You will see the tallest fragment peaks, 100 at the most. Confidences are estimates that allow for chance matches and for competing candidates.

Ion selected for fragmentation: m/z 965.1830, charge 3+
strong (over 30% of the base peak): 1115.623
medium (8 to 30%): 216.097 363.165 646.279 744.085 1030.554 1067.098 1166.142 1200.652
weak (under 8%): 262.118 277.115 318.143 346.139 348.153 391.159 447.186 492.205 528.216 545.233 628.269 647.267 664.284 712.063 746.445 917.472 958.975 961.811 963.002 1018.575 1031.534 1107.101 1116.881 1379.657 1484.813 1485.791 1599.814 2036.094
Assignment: TNFEATPPPILIDNGLAVLENEKIER
Conf.: 90%
Other possibilities: nothing close
Monoisotopic mass: 2892.5233 Da; Backbone bonds with an ion: 12 of 25; Precursor neutral mass: 2892.527 Da; Residues whose order the peaks leave open: T1-N2, P9-I12, N14-L16, A17-V18, E20-R26
Annotation: 216.10 b2, 262.12 int. NF, 277.12 int. FE, 346.14 b3-NH3, 348.15 int. FEA, 363.17 b3, 391.16 int. NFE, 492.21 b4, 545.23 b5-H2O, 646.28 b6-H2O, 647.27 b6-NH3, 664.28 b6, 917.47 y7, 1018.58 y18++, 1030.55 y8, 1067.10 y19++, 1107.10 y20-NH3++, 1115.62 y20++, 1166.14 y21++, 1200.65 y10, 1484.81 y13, 1599.81 y14

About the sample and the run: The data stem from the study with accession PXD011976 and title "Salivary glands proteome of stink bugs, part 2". Source species: Nezara viridula. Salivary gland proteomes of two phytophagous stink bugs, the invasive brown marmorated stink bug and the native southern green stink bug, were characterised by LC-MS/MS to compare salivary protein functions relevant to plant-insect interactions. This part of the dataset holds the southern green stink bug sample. Sample conditions: material: salivary glands; sex and stage: mature female; extract: soluble protein extract, trypsin digest. Digestion protease: trypsin. Mass spectrometer used: Q Exactive Plus.